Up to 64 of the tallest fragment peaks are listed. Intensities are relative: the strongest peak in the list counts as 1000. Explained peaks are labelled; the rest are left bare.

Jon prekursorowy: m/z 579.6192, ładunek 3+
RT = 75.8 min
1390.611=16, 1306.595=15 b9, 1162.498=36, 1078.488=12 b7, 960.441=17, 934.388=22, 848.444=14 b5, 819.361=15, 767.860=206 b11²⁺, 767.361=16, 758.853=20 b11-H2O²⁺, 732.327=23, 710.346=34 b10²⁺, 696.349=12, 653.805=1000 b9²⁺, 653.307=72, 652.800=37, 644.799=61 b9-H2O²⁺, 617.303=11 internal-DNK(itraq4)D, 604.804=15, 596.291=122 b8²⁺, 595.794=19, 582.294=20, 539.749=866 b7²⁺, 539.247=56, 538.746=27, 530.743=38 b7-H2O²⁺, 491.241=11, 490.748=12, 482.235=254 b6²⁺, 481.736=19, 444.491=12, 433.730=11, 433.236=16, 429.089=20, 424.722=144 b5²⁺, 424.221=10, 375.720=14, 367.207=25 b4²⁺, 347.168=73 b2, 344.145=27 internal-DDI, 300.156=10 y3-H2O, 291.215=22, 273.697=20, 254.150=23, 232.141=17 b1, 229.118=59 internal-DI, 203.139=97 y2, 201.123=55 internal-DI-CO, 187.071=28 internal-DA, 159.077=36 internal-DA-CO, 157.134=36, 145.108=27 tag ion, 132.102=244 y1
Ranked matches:
- (itraq4)-SDNK(itraq4)DDDIDIDAI 99%
Elemental formula: C66[13C]6H117N17[15N]2O30; Mass error: +0.1 ppm; Bonds covered: 11 of 12; Measured neutral mass: 1735.836 Da

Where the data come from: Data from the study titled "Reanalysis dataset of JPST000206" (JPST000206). Organism of origin: Homo sapiens. The sample: strain: HCT116; material: cells; extract: IMAC phosphopeptide enrichment; itraq mix: metastatic clone (116, 117) and non-metastatic parent clone (114, 115). Proteins were digested with trypsin. Instrument of acquisition: LTQ Orbitrap Velos.